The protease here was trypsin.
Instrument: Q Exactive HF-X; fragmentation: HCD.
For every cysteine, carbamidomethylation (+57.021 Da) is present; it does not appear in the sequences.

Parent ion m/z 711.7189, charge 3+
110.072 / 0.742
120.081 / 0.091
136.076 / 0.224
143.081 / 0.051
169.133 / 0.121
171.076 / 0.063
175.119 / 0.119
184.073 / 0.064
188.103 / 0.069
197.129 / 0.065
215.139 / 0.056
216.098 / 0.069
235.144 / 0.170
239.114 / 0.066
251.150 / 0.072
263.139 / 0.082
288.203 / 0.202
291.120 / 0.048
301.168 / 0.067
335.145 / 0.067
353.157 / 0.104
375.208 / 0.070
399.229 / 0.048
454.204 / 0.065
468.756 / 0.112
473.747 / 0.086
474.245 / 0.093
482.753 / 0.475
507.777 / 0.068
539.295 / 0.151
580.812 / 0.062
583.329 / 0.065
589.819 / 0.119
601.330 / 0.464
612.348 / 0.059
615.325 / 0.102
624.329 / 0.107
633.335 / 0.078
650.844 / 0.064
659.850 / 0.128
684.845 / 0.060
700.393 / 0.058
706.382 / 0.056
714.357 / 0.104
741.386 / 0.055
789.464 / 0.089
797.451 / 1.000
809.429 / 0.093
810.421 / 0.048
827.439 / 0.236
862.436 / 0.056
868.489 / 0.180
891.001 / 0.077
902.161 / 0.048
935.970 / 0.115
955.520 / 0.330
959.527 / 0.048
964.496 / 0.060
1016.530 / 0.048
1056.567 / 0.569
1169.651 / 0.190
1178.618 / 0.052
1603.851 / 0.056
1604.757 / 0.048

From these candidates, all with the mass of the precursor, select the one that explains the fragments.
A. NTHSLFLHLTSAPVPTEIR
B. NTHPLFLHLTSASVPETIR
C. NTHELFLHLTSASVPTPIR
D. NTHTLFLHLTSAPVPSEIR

Choice D, NTHTLFLHLTSAPVPSEIR.

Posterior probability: 99%
Explained peaks: 110.072 [H immonium], 120.081 [F immonium], 169.133 [internal PV-CO], 175.119 [y1+], 188.103 [a2+], 197.129 [internal PV], 215.139 [internal TL], 216.098 [b2+], 239.114 [internal TH], 251.150 [internal LH], 288.203 [y2+], 301.168 [y5++], 335.145 [b3-H2O+], 353.157 [b3+], 399.229 [y7++], 454.204 [b4+], 473.747 [b8-H2O++], 474.245 [b8-NH3++], 482.753 [b8++], 539.295 [b9++], 580.812 [b10-H2O++], 589.819 [b10++], 601.330 [y5+], 624.329 [b11-H2O++], 633.335 [b11++], 659.850 [b12-H2O++], 700.393 [y6+], 714.357 [b6+], 797.451 [y7+], 809.429 [b7-H2O+], 810.421 [b7-NH3+], 827.439 [b7+], 868.489 [y8+], 891.001 [y16++], 955.520 [y9+], 959.527 [y17++], 964.496 [b8+], 1056.567 [y10+], 1169.651 [y11+]